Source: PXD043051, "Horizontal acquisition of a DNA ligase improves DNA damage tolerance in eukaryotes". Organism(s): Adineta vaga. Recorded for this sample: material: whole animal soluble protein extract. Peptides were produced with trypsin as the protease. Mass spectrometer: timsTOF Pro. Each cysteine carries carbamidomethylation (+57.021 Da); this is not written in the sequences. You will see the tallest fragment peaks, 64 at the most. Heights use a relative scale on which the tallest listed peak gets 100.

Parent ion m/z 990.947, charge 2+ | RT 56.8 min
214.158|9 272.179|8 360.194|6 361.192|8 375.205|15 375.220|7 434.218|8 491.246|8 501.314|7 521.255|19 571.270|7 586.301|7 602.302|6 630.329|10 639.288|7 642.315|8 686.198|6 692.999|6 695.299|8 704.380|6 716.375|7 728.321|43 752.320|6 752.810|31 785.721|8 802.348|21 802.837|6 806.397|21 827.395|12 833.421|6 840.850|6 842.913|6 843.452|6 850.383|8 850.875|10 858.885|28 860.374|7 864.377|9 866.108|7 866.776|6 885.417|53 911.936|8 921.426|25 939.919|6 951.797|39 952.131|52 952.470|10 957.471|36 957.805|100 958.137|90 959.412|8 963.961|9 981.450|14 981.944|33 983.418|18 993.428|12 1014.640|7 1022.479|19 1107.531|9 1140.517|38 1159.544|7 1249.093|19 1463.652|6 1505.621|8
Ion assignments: 434.218: y3, 521.255: y4, 806.397: y6, 921.426: y7, 1022.479: y8, 1159.544: y9, 695.299: y11^2, 752.810: y12^2, 802.348: y13^2, 858.885: y14^2, 959.412: b8, 602.302: y5-18, 571.270: y9-18^2, 850.383: y14-17^2, 360.194: b3-18, 981.944: precursor-18^2
Matches:
1. YTIVDDN(deam)HTDWVSCVR	high
Mods: deamidation on N7
Theoretical neutral mass: 1979.8683 Da
Intensity explained: 24%
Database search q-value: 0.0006
Precursor neutral mass: 1979.879 Da